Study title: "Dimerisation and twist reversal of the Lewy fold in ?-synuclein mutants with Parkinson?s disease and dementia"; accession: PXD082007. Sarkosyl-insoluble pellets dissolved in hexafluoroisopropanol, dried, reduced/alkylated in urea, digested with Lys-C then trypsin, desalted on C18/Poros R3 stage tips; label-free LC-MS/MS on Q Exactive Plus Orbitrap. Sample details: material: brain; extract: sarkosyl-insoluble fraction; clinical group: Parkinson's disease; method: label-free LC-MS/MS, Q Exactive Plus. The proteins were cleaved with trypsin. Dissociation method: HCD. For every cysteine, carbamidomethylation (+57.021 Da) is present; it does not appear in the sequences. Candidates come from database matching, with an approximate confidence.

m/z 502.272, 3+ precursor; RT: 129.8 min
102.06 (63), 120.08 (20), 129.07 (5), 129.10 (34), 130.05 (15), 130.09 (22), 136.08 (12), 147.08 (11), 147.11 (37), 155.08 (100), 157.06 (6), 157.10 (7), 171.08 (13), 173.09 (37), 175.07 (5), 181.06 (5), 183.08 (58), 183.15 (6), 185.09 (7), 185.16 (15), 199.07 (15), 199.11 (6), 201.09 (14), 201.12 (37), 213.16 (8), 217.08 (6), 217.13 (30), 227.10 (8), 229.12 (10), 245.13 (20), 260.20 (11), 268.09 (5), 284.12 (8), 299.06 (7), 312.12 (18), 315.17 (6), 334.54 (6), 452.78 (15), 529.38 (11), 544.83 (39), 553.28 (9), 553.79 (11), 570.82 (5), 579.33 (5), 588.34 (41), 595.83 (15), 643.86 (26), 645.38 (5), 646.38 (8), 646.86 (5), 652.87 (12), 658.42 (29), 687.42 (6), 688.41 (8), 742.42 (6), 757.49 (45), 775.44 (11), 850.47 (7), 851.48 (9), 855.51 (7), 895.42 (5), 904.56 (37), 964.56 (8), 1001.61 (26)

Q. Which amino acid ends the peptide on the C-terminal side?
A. Lysine, K.

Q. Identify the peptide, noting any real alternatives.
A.
1. EAESSPFVERLLK (firm)

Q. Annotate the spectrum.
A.
* 102.06 = a1
* 120.08 = imm F
* 129.10 = y1-H2O
* 130.09 = y1-NH3
* 147.08 = internal-SS-CO
* 147.11 = y1
* 157.06 = internal-SS-H2O
* 157.10 = internal-SP-CO
* 173.09 = a2
* 175.07 = internal-SS
* 183.08 = b2-H2O
* 185.09 = internal-SP
* 199.07 = internal-ES-H2O
* 201.09 = b2
* 201.12 = internal-VE-CO
* 217.08 = internal-ES
* 217.13 = internal-PF-CO
* 229.12 = internal-VE
* 245.13 = internal-PF
* 260.20 = y2
* 312.12 = b3-H2O
* 452.78 = y7^2
* 529.38 = y4
* 544.83 = y9^2
* 579.33 = y10-H2O^2
* 588.34 = y10^2
* 643.86 = y11-H2O^2
* 652.87 = y11^2
* 658.42 = y5
* 742.42 = internal-PFVERL
* 757.49 = y6
* 904.56 = y7
* 1001.61 = y8

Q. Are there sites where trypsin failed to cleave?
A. The enzyme failed to cut after R10, giving a count of 1.

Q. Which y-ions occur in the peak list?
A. y1, y2, y4, y5, y6, y7, y8, y9, y10 and y11.

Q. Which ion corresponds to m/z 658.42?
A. The ion y5 gives the peak at m/z 658.42; it corresponds to the last 5 residues (ERLLK), charge 1+.

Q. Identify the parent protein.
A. Endoplasmin (HSP90B1, P14625), residues 548 to 560.